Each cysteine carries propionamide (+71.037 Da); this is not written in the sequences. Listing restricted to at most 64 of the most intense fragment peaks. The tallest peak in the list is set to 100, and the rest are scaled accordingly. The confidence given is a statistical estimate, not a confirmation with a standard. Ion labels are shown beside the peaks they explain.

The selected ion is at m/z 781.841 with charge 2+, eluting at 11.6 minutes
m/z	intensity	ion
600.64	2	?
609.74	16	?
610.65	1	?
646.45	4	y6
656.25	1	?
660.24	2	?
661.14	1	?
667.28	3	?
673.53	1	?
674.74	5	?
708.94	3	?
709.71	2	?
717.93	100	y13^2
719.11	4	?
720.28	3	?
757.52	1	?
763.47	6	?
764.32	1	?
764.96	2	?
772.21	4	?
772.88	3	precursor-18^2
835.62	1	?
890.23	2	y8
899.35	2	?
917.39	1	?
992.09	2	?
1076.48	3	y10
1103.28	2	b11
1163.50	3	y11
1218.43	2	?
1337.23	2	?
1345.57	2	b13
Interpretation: GAPCSDADESVNQAK
Confidence: very strong
Runners-up: none found
PTMs: only the fixed ones
Matched intensity: 64%
Bonds covered: 7 of 14
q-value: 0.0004

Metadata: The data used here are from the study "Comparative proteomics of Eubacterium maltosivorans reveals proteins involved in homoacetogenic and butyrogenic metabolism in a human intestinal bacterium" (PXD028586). Species: Eubacterium maltosivorans. Sample details: material: cells; time: late exponential phase. enzyme=trypsin. The spectra come from LTQ Orbitrap, and fragmentation was by CID. Fragments were measured at unit resolution, so match them within 0.5 m/z.